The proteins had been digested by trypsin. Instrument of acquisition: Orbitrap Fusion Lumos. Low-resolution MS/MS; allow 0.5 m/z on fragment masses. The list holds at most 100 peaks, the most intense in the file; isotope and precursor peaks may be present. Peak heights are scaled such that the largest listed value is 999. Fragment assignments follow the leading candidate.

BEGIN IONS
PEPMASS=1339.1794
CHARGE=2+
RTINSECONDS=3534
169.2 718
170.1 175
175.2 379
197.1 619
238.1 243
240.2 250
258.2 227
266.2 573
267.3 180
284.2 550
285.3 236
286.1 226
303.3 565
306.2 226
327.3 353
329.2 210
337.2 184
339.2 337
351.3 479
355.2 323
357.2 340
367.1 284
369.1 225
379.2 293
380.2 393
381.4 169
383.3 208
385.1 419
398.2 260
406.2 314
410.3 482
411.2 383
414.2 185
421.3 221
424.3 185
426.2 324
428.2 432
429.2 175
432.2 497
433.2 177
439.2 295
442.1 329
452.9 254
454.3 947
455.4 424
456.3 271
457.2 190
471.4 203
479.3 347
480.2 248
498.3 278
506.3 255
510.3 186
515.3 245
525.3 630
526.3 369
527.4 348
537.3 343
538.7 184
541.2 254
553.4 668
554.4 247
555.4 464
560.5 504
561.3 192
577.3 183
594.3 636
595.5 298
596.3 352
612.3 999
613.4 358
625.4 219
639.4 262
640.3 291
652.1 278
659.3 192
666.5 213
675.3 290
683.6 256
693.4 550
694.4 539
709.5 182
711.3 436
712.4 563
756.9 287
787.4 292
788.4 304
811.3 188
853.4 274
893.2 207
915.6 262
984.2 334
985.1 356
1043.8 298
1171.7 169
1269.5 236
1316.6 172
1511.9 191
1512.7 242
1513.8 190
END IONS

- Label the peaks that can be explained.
  y1	175.2
b3-H2O	238.1
y2	303.3
b4-H2O	337.2
b4	355.2
a5 or y3-H2O	414.2
b5-H2O	424.3
y3	432.2
y3 13C	433.2
b5	442.1
b6-H2O	537.3
b6	555.4
y4	560.5
y4 13C	561.3
b7-H2O	594.3
b7-H2O 13C	595.5
b7	612.3
b7 13C	613.4
y5	659.3
a8	683.6
b8-H2O	693.4
b8	711.3
y6	787.4
y7	915.6
y18++	984.2
y8	1043.8
y9	1171.7
y13	1511.9

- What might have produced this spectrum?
  ASPVSLGVPSEAAPVGSQQQQVQEQR 99%

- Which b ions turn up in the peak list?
  b4, b5, b6, b7 and b8.

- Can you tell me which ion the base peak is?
  The ion at m/z 612.3 is b7, corresponding to the first 7 residues (ASPVSLG), charge 1+.

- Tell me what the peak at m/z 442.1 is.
  The peak at m/z 442.1 is b5: the first 5 residues (ASPVS), charge 1+.

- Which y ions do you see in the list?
  y1, y2, y3, y4, y5, y6, y7, y8, y9, y13 and y18.